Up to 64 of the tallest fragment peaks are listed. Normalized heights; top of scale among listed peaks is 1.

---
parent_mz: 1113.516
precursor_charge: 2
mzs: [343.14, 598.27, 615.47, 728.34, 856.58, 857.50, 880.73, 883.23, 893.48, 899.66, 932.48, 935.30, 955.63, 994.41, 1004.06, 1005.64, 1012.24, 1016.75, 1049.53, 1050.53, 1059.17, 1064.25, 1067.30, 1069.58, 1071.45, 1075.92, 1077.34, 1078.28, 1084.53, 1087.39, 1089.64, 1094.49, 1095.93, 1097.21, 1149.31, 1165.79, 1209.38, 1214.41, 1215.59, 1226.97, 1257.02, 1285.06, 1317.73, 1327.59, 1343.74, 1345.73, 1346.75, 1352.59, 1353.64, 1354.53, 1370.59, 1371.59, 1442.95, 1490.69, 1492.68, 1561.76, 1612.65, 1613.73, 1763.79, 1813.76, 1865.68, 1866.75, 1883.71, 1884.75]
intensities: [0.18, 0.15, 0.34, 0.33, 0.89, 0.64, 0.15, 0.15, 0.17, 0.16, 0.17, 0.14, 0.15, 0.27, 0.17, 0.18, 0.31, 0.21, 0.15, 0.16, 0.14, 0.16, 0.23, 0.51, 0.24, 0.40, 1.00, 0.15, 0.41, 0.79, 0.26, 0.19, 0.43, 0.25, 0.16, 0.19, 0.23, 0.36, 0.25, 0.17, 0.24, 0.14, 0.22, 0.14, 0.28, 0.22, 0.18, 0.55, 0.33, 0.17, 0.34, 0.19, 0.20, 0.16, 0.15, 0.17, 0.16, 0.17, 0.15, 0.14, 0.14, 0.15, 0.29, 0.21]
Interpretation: AM[+15.9949]MISDAM[+15.9949]ETGTVQINSAPAR
Assignment confidence: 60%
Other possibilities: AMM[+15.9949]ISDAM[+15.9949]ETGTVQINSAPAR (prob. 40%)
Source protein: NADP-dependent glyceraldehyde-3-phosphate dehydrogenase (KP509_10G088600, A0A8T2U1G0)
Protein's organism: Ceratopteris richardii
Observed mass: 2225.017 Da
Fragment assignments, taking the likeliest candidate:
mz,ion
343.14,y3
615.47,y6
728.34,y7
856.58,y8
955.63,y9
1214.41,y12
1343.74,y13
1490.69,y14
1561.76,y15
1763.79,y17
883.23,b8
1012.24,b9
1370.59,b13
1883.71,b18
598.27,y6-17
994.41,b9-18
1352.59,b13-18
1865.68,b18-18
1215.59,y12 isotope
1353.64,b13-18 isotope
1371.59,b13 isotope
1884.75,b18 isotope

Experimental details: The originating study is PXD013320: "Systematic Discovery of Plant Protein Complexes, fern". Sample: Ceratopteris richardii. Conditions of this sample: run type: fraction series; material: frond extract; extract: native extract, size exclusion chromatography. Protease used: trypsin. Instrument used: Orbitrap Fusion. Fragment masses are of low resolution, good to about 0.5 m/z.